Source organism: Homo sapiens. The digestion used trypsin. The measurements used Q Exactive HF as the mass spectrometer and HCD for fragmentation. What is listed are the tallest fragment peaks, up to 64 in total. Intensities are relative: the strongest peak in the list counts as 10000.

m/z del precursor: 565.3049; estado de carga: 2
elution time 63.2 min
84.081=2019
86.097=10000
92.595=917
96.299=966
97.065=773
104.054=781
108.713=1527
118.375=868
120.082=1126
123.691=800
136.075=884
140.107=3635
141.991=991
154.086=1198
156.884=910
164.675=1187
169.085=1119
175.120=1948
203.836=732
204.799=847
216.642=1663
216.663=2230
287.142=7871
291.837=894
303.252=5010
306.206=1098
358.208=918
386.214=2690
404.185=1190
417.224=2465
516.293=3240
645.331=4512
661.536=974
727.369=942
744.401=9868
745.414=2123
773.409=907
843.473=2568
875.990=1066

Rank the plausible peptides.
#1 (ac)-MLVVEVANGR | 0.99

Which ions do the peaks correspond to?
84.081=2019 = ?
86.097=10000 = immonium L/I
92.595=917 = ?
96.299=966 = ?
97.065=773 = ?
104.054=781 = immonium M
108.713=1527 = ?
118.375=868 = ?
120.082=1126 = ?
123.691=800 = ?
136.075=884 = ?
140.107=3635 = ?
141.991=991 = ?
154.086=1198 = ?
156.884=910 = ?
164.675=1187 = ?
169.085=1119 = ?
175.120=1948 = y1
203.836=732 = ?
204.799=847 = ?
216.642=1663 = ?
216.663=2230 = ?
287.142=7871 = b2
291.837=894 = ?
303.252=5010 = ?
306.206=1098 = ?
358.208=918 = ?
386.214=2690 = b3
404.185=1190 = ?
417.224=2465 = y4
516.293=3240 = y5
645.331=4512 = y6
661.536=974 = ?
727.369=942 = y7-NH3
744.401=9868 = y7
745.414=2123 = ?
773.409=907 = ?
843.473=2568 = y8
875.990=1066 = ?

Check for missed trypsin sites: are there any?
No.

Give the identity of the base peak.
mz=86.097; ion=immonium L/I; description=the immonium ion of leucine or isoleucine

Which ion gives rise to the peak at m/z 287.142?
That's b2 at m/z 287.142, in other words the first 2 residues (ML), charge 1+.